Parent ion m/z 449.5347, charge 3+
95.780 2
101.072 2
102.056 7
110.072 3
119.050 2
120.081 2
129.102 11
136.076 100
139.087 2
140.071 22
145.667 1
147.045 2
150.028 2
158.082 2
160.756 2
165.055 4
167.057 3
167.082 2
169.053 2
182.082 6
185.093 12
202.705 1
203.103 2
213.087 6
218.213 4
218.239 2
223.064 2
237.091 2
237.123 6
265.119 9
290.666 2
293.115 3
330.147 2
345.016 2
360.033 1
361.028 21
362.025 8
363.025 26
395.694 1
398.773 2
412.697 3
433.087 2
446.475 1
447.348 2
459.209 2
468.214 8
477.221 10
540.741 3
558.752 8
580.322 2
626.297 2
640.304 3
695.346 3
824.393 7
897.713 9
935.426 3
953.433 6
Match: ETYEEDRKNY (prob. 0.99)
Mods: none | Formula: C57H83N15O23 | Theoretical neutral mass: 1345.5786 Da | Precursor mass error: +2.7 ppm | Intensity explained: 52% | Backbone bonds with an ion: 6 of 9 | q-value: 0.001 | Organism: Homo sapiens | Residues whose order the peaks leave open: E1-T2, R7-N9
Peaks accounted for: 136.08: Imm-Y | 477.22: y7^2 | 265.12: internal TY | 468.21: y7-H2O^2 | 558.75: y8^2 | 824.39: y6 | 102.06: a1 | 213.09: b2-H2O | 953.43: y7 | 182.08: y1 | 237.12: internal TY-CO | 293.12: internal YE | 935.43: y7-H2O | 412.70: y6^2 | 695.35: y5 | 290.67: y4^2 | 580.32: y4 | 203.10: a2

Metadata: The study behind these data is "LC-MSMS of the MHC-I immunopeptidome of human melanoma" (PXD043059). Taxonomy: Homo sapiens. Sample conditions: extract: MHC class I immunoprecipitated peptides. Enzyme: none (no digestion step). The experiment used orbitrap as its mass spectrometer.